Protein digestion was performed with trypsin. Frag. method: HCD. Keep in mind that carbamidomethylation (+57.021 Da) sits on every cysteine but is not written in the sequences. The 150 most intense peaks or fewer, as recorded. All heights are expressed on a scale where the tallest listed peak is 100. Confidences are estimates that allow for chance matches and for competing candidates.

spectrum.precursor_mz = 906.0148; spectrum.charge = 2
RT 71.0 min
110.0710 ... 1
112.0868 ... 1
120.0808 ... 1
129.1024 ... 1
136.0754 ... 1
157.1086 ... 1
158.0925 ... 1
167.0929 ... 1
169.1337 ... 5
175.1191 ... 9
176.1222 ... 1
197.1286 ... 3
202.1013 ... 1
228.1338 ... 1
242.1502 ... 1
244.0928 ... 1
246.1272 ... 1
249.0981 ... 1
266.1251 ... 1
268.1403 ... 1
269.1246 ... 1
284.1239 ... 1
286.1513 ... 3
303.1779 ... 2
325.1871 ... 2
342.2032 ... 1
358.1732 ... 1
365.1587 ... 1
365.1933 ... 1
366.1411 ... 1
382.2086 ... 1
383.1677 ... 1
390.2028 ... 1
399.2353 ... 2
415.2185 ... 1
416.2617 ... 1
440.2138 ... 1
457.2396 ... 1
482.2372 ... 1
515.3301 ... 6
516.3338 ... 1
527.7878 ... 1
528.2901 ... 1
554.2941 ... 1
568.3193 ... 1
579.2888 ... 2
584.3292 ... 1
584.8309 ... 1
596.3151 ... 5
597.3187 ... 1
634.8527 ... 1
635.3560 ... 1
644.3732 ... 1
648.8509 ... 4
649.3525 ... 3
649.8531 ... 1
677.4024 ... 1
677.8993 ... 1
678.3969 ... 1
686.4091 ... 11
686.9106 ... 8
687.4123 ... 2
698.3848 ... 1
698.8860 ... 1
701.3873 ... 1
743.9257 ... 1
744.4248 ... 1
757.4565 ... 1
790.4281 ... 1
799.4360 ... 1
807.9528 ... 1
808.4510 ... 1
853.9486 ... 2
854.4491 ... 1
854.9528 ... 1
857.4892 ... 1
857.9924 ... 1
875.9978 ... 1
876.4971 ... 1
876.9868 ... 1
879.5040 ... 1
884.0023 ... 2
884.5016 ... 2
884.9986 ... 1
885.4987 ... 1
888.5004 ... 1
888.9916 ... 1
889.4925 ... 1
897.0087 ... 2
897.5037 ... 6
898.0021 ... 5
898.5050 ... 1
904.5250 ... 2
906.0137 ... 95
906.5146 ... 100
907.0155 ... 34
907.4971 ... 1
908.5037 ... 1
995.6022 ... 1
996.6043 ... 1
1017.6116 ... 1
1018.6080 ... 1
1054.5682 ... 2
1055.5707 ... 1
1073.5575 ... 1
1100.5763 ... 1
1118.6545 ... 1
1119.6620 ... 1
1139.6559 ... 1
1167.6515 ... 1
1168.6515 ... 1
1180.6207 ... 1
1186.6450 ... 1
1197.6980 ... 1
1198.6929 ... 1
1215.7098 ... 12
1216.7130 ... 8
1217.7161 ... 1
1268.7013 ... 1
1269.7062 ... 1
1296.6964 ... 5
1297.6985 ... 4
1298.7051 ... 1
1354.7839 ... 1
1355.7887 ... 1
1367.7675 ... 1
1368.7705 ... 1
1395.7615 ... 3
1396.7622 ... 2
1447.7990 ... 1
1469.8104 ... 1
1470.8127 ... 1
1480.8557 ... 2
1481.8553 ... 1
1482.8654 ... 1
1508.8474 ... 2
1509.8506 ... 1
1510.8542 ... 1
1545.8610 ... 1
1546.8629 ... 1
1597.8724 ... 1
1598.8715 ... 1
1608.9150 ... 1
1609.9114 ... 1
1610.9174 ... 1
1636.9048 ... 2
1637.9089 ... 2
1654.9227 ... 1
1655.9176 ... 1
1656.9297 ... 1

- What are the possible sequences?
  PVQDRPTLFLEVIQR
Match confidence: confident
Other possibilities: none in contention

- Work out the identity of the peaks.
  prec²⁺ isotope 906.5146
prec²⁺ 906.0137
prec²⁺ 2nd isotope 907.0155
y(10) 1215.7098
y(11)²⁺ 686.4091
y(1) 175.1191
y(11)²⁺ isotope 686.9106
y(10) isotope 1216.7130
y(4) 515.3301
prec-NH3²⁺ 897.5037
b(11) 1296.6964
b(5) 596.3151
prec-NH3²⁺ isotope 898.0021
a(2) 169.1337
b(11)²⁺ 648.8509
b(11) isotope 1297.6985
y(2)-NH3 286.1513
b(11)²⁺ isotope 649.3525
b(2) 197.1286
b(12) 1395.7615
b(3) 325.1871
b(5)-NH3 579.2888
b(14) 1636.9048
y(11)²⁺ 2nd isotope 687.4123
a(13) 1480.8557
prec-H2O²⁺ 897.0087
b(14) isotope 1637.9089
y(2) 303.1779
b(13) 1508.8474
y(3)-NH3 399.2353
b(9) 1054.5682
b(12) isotope 1396.7622
y(10) 2nd isotope 1217.7161
y(12)-NH3 1469.8104
prec-NH3²⁺ 2nd isotope 898.5050
b(9)²⁺ 527.7878
a(13) isotope 1481.8553
b(10) 1167.6515
y(3) 416.2617
y(12)-NH3 isotope 1470.8127
b(4) 440.2138
b(5) isotope 597.3187
b(10)²⁺ 584.3292
y(6) 757.4565
a(11) 1268.7013
b(13) isotope 1509.8506
IQ internal 242.1502
y(8) 1017.6116
a(5) 568.3193
a(12) 1367.7675
y(11)-NH3 1354.7839
b(10)²⁺ isotope 584.8309
y(5) 644.3732
y(4) isotope 516.3338
y(13)-NH3 1597.8724
y(1)-NH3 158.0925
a(14) isotope 1609.9114
Imm-F 120.0808
b(11) 2nd isotope 1298.7051
b(12)²⁺ 698.3848
b(9) isotope 1055.5707
y(11)-NH3²⁺ 677.8993
a(12) isotope 1368.7705
y(14)²⁺ 857.4892
a(14) 1608.9150
y(13)-NH3 isotope 1598.8715
b(11)²⁺ 2nd isotope 649.8531
Imm-R-NH3 112.0868
b(9)²⁺ isotope 528.2901
b(10) isotope 1168.6515
y(11)-NH3 isotope 1355.7887
QD internal 244.0928
b(12)²⁺ isotope 698.8860
y(9) 1118.6545
y(1)-H2O 157.1086
y(11)-NH3²⁺ isotope 678.3969
y(12)²⁺ isotope 744.4248
y(11)-H2O²⁺ 677.4024
y(10)-NH3 1198.6929
a(10) 1139.6559
y(12)²⁺ 743.9257
y(14)²⁺ isotope 857.9924
VQ internal 228.1338
y(8) isotope 1018.6080
y(1) isotope 176.1222
PTLFLE internal 701.3873
y(13)-NH3²⁺ 799.4360
y(10)-H2O 1197.6980
LEV internal 342.2032
a(13) 2nd isotope 1482.8654
a(11) isotope 1269.7062
y(9) isotope 1119.6620
y(13)²⁺ isotope 808.4510
a(14) 2nd isotope 1610.9174
b(13) 2nd isotope 1510.8542
y(13)²⁺ 807.9528
FLE internal 390.2028

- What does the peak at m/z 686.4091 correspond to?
  It is y(11)²⁺ at m/z 686.4091: the last 11 residues (RPTLFLEVIQR), charge 2+.